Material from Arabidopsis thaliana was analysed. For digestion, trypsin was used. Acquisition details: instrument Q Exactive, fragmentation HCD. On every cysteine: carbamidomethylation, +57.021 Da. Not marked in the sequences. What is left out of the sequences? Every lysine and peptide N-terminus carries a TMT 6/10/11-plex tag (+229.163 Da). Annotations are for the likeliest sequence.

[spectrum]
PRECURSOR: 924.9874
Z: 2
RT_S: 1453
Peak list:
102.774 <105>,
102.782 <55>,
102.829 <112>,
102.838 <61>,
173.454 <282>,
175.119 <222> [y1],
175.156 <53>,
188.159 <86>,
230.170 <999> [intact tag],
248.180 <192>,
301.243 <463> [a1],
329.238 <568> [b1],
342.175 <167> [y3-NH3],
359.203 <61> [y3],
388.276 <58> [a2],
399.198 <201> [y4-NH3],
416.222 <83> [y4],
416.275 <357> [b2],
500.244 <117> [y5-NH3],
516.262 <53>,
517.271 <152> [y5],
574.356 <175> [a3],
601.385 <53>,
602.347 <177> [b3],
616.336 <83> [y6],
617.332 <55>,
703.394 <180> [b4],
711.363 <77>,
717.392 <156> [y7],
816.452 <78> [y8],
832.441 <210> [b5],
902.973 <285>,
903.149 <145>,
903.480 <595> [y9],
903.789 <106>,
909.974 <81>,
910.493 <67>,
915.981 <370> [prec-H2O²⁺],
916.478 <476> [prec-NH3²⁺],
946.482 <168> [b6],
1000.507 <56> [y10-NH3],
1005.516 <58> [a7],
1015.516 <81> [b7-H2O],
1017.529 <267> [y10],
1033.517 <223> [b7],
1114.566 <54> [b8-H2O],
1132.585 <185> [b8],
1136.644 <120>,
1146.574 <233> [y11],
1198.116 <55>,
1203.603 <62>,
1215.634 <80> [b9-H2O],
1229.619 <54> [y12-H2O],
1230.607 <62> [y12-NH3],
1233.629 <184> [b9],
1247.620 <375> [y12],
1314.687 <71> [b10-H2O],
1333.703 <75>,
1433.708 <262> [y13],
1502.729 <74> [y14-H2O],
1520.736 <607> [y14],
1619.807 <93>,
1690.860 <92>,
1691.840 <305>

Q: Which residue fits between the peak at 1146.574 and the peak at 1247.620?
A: The step is 101.046; threonine (T) has residue mass 101.048 and matches it.

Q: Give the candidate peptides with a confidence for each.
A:
- VSWTENSVTVTGPSR: very strong, 99%

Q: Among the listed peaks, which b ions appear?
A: b1, b2, b3, b4, b5, b6, b7, b8 and b9.

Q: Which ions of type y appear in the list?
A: y1, y3, y4, y5, y6, y7, y8, y9, y10, y11, y12, y13 and y14.